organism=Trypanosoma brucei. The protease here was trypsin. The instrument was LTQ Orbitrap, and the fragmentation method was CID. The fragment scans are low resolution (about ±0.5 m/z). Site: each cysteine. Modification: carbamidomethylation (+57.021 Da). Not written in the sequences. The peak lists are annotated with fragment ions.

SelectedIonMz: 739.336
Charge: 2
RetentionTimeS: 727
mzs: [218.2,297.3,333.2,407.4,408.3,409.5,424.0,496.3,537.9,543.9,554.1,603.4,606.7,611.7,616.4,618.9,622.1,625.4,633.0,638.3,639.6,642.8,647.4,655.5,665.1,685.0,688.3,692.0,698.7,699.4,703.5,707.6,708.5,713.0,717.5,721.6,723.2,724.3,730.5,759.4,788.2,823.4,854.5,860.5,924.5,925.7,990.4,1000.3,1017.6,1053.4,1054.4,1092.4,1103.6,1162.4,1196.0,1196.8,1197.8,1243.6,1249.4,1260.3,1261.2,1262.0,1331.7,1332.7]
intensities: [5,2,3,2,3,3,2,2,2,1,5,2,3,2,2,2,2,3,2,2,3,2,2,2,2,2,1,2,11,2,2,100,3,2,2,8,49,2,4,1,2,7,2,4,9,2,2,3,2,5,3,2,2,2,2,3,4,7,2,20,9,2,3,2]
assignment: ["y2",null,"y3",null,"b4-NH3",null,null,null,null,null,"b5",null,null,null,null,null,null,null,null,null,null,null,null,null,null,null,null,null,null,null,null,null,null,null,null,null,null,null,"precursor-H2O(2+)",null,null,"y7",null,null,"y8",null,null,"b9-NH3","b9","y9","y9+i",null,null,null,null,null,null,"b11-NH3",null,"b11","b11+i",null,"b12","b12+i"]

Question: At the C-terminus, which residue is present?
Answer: K (lysine).

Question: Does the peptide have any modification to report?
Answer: Yes - cyclisation to pyroglutamate on the N-terminus and oxidation on M9.

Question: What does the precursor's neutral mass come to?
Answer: In daltons, 1476.657, from (m/z − 1.00728) × 2.

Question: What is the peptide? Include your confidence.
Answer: {"(pyro)-QANQETSQM(ox)KDAK": "99%"}

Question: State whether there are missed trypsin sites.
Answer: Missed cleavages: 1; C-terminal to K10.